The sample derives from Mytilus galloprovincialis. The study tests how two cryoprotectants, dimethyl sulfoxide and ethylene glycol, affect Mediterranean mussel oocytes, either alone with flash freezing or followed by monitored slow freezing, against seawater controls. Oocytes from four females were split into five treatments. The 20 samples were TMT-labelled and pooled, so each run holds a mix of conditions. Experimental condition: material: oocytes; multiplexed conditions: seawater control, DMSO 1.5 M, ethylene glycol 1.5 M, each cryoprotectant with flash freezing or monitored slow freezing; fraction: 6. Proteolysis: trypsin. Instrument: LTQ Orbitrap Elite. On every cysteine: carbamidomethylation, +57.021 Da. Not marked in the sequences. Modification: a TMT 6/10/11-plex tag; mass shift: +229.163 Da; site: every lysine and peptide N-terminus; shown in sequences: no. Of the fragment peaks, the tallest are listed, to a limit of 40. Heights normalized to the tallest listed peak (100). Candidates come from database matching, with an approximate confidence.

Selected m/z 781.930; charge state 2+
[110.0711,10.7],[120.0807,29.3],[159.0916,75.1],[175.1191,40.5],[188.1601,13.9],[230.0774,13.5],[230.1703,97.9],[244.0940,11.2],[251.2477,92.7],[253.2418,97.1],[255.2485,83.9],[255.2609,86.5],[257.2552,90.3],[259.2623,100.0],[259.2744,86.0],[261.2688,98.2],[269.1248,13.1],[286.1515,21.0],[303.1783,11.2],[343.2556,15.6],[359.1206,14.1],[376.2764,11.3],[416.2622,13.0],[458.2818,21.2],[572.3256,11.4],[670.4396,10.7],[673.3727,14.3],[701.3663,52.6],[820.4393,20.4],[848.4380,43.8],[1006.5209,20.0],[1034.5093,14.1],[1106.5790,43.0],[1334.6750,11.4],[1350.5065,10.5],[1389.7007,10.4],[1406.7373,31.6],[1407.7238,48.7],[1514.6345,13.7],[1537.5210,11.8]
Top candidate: LDNEFWLLQR, probability 99%
Modified residues: only the fixed ones | Chemical formula: C70[13C]4H112N17[15N]O19 | Theoretical neutral mass: 1561.8456 Da | Intensity explained: 34% | Bond coverage: 9 of 9 | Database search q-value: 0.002 | Organism: Mytilus galloprovincialis | Neutral mass: 1561.845 Da | Order not fixed by the main ion series: none
Identified fragments:
m/z 120.0807: Imm-F
m/z 159.0916: Imm-W
m/z 175.1191: y1
m/z 230.1703: whole tag
m/z 286.1515: y2-NH3
m/z 303.1783: y2
m/z 343.2556: b1
m/z 359.1206: internal DNE
m/z 416.2622: y3
m/z 458.2818: b2
m/z 572.3256: b3
m/z 673.3727: a4
m/z 701.3663: b4
m/z 820.4393: a5
m/z 848.4380: b5
m/z 1006.5209: a6
m/z 1034.5093: b6